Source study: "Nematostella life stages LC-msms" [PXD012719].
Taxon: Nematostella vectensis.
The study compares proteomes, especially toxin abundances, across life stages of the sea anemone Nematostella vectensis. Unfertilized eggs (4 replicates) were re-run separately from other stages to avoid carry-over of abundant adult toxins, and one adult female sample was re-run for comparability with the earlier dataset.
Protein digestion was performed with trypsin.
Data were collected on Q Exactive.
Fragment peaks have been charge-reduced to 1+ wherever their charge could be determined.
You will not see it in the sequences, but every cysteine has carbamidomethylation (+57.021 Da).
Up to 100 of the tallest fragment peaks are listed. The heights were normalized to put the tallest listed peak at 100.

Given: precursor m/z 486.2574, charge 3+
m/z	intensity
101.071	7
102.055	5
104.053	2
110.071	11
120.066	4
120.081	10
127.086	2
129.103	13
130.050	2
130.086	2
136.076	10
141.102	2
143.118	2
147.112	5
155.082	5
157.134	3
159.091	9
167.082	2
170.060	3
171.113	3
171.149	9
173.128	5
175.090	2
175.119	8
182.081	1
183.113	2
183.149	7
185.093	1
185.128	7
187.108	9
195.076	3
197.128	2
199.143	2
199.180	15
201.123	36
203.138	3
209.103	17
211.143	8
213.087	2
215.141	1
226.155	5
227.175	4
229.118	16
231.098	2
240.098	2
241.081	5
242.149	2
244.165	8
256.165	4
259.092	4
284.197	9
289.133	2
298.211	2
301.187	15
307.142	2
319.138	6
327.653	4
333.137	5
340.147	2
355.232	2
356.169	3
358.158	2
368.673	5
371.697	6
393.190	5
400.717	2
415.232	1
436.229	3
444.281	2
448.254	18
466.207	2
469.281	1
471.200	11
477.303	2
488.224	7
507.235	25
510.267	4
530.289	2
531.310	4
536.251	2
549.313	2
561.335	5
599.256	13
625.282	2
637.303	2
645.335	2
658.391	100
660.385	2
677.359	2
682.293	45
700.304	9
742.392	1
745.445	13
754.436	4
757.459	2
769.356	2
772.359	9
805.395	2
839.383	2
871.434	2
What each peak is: y6 (658.391) | b6-H2O (682.293) | int. TV (201.123) | y4 (448.254) | b2 (209.103) | y3 (301.187) | y1-H2O (129.103) | b5 (599.256) | imm. H (110.071) | b4 (471.200) | imm. F (120.081) | b6 (700.304) | int. PL (211.143) | y2 (244.165) | int. PL-CO (183.149) | imm. Q (101.071) | y5 (561.335) | int. GP (155.082) | y2-H2O (226.155) | y1 (147.112) | int. TV-CO (173.128) | b3 (356.169) | int. TV-H2O (183.113) | y7 (757.459) | y1-NH3 (130.086) | int. GP-CO (127.086) | int. VP (197.128) | int. PLFG (415.232)
Best match: HAFDQTVPLFGPK, 99%
Modified residues: none | Precursor error: -0.5 ppm | Cleavages seen: 11 of 12 | From protein: Uncharacterized protein (NEMVEDRAFT_v1g200105, A7RPE6) | Protein positions: 1231-1243 | Species: Nematostella vectensis | Observed mass: 1455.750 Da | Specificity: one end was not made by the enzyme | Order taken from the database: H1-A2